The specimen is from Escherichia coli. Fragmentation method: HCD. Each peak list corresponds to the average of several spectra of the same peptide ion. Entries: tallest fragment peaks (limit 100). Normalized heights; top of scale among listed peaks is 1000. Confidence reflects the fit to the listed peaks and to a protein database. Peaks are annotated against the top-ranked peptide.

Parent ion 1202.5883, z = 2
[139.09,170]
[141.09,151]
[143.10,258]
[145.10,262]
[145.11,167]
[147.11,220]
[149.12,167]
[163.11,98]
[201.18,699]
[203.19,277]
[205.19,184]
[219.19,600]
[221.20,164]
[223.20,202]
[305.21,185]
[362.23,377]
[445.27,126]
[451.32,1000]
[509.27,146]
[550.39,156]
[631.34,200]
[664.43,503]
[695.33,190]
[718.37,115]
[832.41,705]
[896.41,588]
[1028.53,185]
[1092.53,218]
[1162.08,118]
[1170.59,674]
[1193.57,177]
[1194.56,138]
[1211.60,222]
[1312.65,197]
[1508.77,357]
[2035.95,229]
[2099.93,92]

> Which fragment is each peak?
305.21 [whole tag] | 362.23 [b1] | 445.27 [b2-64] | 451.32 [y1] | 509.27 [b2] | 550.39 [y2] | 631.34 [b4-64] | 664.43 [y3] | 695.33 [b4] | 718.37 [b5-64] | 832.41 [b6-64] | 896.41 [b6] | 1028.53 [b8-64] | 1092.53 [b8] | 1170.59 [parent-64^2] | 1193.57 [b9] | 1194.56 [y8-17] | 1211.60 [y8] | 1312.65 [y9] | 1508.77 [y11]

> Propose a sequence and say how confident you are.
(+304.21)-GM(+15.99)GESNPVTGNTC(+57.02)DNVK(+304.21)
Match probability: 0.99

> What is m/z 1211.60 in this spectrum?
For m/z 1211.60, the assignment is y8: the last 8 residues (GNTCDNVK), charge 1+.